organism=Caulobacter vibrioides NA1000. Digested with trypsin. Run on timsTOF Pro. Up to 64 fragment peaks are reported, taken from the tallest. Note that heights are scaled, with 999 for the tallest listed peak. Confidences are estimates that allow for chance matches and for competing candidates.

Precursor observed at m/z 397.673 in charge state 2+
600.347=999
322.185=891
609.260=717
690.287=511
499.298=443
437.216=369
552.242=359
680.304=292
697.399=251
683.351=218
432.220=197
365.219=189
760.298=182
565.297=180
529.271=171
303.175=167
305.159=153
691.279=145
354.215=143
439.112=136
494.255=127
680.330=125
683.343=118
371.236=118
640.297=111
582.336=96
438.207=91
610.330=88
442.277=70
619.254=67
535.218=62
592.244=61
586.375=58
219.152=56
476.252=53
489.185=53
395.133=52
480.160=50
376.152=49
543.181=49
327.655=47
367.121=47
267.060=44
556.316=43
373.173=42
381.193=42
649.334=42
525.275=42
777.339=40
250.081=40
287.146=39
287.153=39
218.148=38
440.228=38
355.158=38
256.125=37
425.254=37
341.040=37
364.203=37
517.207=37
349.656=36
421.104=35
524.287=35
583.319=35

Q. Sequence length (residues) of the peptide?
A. It contains 7 residues.

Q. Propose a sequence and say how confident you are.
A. NAGDDFR (very strong, 99%)

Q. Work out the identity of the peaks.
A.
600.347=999 ?
322.185=891 y2
609.260=717 y5
690.287=511 ?
499.298=443 ?
437.216=369 y3
552.242=359 y4
680.304=292 y6
697.399=251 ?
683.351=218 ?
432.220=197 ?
365.219=189 ?
760.298=182 ?
565.297=180 ?
529.271=171 ?
303.175=167 ?
305.159=153 y2-NH3
691.279=145 ?
354.215=143 ?
439.112=136 ?
494.255=127 ?
680.330=125 ?
683.343=118 ?
371.236=118 ?
640.297=111 ?
582.336=96 ?
438.207=91 ?
610.330=88 ?
442.277=70 ?
619.254=67 ?
535.218=62 y4-NH3
592.244=61 y5-NH3
586.375=58 ?
219.152=56 ?
476.252=53 ?
489.185=53 ?
395.133=52 ?
480.160=50 ?
376.152=49 ?
543.181=49 ?
327.655=47 ?
367.121=47 ?
267.060=44 ?
556.316=43 ?
373.173=42 ?
381.193=42 ?
649.334=42 ?
525.275=42 ?
777.339=40 ?
250.081=40 ?
287.146=39 ?
287.153=39 ?
218.148=38 ?
440.228=38 ?
355.158=38 ?
256.125=37 ?
425.254=37 ?
341.040=37 ?
364.203=37 ?
517.207=37 ?
349.656=36 ?
421.104=35 ?
524.287=35 ?
583.319=35 ?

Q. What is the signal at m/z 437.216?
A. The annotation at m/z 437.216 is y3, which stands for the last 3 residues (DFR), charge 1+.

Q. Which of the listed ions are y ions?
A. y2, y3, y4, y5 and y6.

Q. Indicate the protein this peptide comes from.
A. Octaprenyl diphosphate synthase (CCNA_02198, A0A0H3C986), residues 238 to 244.